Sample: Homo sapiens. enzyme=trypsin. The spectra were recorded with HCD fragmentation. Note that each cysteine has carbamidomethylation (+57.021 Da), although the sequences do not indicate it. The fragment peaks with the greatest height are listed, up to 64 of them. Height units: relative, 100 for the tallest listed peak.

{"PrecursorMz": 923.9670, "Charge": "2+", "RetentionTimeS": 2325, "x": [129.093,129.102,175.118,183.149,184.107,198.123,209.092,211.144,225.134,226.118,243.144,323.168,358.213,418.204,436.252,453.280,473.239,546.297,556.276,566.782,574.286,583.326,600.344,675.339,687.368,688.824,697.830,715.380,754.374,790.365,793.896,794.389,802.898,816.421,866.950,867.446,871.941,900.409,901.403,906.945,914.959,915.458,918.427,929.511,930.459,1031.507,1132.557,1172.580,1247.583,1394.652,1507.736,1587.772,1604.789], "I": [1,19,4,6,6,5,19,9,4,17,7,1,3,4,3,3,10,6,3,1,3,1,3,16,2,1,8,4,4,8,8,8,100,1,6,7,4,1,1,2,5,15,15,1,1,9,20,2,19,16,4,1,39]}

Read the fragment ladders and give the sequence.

A neutral mass of 1845.919 Da follows from the precursor at m/z 923.9670 with charge 2+.

For the y series, read from the C-terminus and start from water plus a proton (19.018):
y1 175.118: +156.100 = R
y3 418.204: +243.086 = a gap that may be D + Q, or E + N, or G + W (this step gives no order)
y4 546.297: +128.093 = K
y5 675.339: +129.042 = E
y6 790.365: +115.026 = D
y7 918.427: +128.062 = Q
y8 1031.507: +113.080 = L/I
y9 1132.557: +101.050 = T
y10 1247.583: +115.026 = D
y11 1394.652: +147.069 = F
y12 1507.736: +113.084 = L/I
y13 1604.789: +97.053 = P
Step from the final y ion to the whole peptide (MH+): 242.14 = a gap that may be E + L/I, or K + N (this step gives no order)

b fragments, read from the N-terminus, starting with one proton (1.007):
b2 243.144: +242.137 = a gap that may be E + L/I, or K + N (this step gives no order)
b4 453.280: +210.136 = a gap that may be L/I + P (this step gives no order)
b5 600.344: +147.064 = F
b6 715.380: +115.036 = D
b7 816.421: +101.041 = T
b8 929.511: +113.090 = L/I
b10 1172.580: +243.069 = a gap that may be D + Q, or E + N (this step gives no order)

That gives (242.137 Da)PLFDTLQDEK(243.086 Da)R; these steps do not settle the rest. Read L as L or I.

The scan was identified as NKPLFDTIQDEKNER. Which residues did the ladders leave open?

The gap of 242.137 is NK, calculated 242.138.
The gap of 243.086 is NE, calculated 243.086.
Total: 1845.922 Da calculated, 1845.919 Da from the precursor.

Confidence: almost certain
Peak assignments:
  175.118 y1
  183.149 int(PL-CO)
  211.144 int(PL)
  225.134 b2-H2O
  226.118 b2-NH3
  243.144 b2
  323.168 b3-NH3
  358.213 int(PLF)
  418.204 y3
  436.252 b4-NH3
  453.280 b4
  473.239 int(PLFD)
  546.297 y4
  566.782 y9++
  574.286 int(PLFDT)
  583.326 b5-NH3
  600.344 b5
  675.339 y5
  687.368 int(PLFDTI)
  688.824 y11-H2O++
  697.830 y11++
  715.380 b6
  754.374 y12++
  790.365 y6
  793.896 y13-H2O++
  794.389 y13-NH3++
  802.898 y13++
  816.421 b7
  866.950 y14++
  867.446 y14++ M+1
  900.409 y7-H2O
  901.403 y7-NH3
  914.959 prec-H2O++
  915.458 prec-NH3++
  918.427 y7
  929.511 b8
  1031.507 y8
  1132.557 y9
  1172.580 b10
  1247.583 y10
  1394.652 y11
  1507.736 y12
  1587.772 y13-NH3
  1604.789 y13